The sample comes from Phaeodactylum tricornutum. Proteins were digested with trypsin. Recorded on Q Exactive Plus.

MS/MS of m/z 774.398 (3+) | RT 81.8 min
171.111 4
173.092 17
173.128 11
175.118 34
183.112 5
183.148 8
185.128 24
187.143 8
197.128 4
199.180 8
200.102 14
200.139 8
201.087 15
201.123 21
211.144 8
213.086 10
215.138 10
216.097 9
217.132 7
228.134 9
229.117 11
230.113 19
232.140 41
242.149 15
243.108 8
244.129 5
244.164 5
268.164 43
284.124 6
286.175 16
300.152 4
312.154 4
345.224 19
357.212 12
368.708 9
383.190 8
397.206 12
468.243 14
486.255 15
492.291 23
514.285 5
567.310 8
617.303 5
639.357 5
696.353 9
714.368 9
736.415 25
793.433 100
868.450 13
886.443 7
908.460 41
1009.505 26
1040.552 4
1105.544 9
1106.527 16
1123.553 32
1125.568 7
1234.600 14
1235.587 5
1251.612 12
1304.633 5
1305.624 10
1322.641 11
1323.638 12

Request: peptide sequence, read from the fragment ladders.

Neutral mass 2320.172 Da (precursor m/z 774.398, 3+).

Starting from water plus a proton (19.018), the y series reads from the C-terminus:
y1 175.118: +156.100 = R
y2 232.140: +57.022 = G
y3 345.224: +113.084 = L/I
y4 492.291: +147.067 = F
y5 639.357: +147.066 = F
y6 736.415: +97.058 = P
y7 793.433: +57.018 = G
y8 908.460: +115.027 = D
y9 1009.505: +101.045 = T
y10 1123.553: +114.048 = N
y11 1251.612: +128.059 = Q
y12 1322.641: +71.029 = A
MH+ - last y ion: 998.54 = an unread stretch

b series read N-terminus first; origin at a proton (1.007):
b2 173.092: +172.085 = perhaps A + T (order unknown)
b3 286.175: +113.083 = L/I
b4 357.212: +71.037 = A
b5 486.255: +129.043 = E
b7 714.368: +228.113 = perhaps D + L/I, or E + V, or M + P (order unknown)
b9 886.443: +172.075 = perhaps A + T (order unknown)

The complement of y 1322.641 lies 113.10 from b 886.443: L/I

Combined: [172.085]LAE[228.113][172.075]LAQNTDGPFFLGR. These steps give only the mass of each gap. L stands for leucine or isoleucine, which have the same mass.

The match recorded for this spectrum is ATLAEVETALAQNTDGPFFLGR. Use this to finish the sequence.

Gap 172.085 -> AT (172.085)
Gap 228.113 -> VE (228.111)
Gap 172.075 -> TA (172.085)
Total: 2320.170 Da calculated, 2320.172 Da from the precursor.

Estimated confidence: 0.99
Peak identities:
175.118 y1
232.140 y2
345.224 y3
492.291 y4
639.357 y5
736.415 y6
368.708 y6^2
793.433 y7
908.460 y8
1009.505 y9
1123.553 y10
1251.612 y11
1322.641 y12
1125.568 y21^2
173.092 b2
286.175 b3
357.212 b4
486.255 b5
714.368 b7
886.443 b9
1105.544 y10-18
1106.527 y10-17
617.303 y11-18^2
1304.633 y12-18
1305.624 y12-17
268.164 b3-18
468.243 b5-18
567.310 b6-18
696.353 b7-18
171.111 internal LG
185.128 internal LA
187.143 internal TL-28
197.128 internal TL-18
200.102 internal AQ
201.087 internal AE
201.123 internal EV-28
215.138 internal TL
216.097 internal NT
229.117 internal EV
243.108 internal QN
300.152 internal AEV
1323.638 y12 isotope